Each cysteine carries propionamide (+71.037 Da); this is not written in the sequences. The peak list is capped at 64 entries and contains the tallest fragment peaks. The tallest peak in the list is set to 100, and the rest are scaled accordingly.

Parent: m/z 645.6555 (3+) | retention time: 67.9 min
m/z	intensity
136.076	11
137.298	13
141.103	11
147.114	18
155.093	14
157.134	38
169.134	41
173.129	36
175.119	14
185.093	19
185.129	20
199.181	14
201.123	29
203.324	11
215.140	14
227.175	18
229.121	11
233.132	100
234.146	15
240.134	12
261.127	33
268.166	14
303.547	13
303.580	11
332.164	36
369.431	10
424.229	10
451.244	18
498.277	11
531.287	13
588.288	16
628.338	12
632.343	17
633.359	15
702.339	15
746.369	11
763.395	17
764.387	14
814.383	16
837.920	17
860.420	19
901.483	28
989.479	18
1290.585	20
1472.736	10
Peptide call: M(ox)IALSIDSVEDHLAW(kyn)SK - 0.85
Modifications: oxidation on M1 and oxidation to kynurenine on W15
Chemical formula: C84H135N21O29S
Calculated monoisotopic mass: 1933.9455 Da
Share of listed intensity explained: 37%
Observed mass: 1933.945 Da
Peak identities:
y1	147.114
a2	233.132
y2	234.146
b2	261.127
b3-CH4SO	268.166
b3	332.164
y10++	588.288
y12++	702.339
y15++	837.920
y7	860.420
y8	989.479
y11	1290.585

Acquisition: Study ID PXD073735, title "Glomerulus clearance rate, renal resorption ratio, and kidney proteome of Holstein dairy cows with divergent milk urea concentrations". The biological source of the sample is Bos taurus. Experimental condition: strain: German Holstein; material: kidney cortex and medulla; medium: total mixed ration, 15% crude protein. Digestion protease: trypsin. The measurements were made on Q Exactive HF.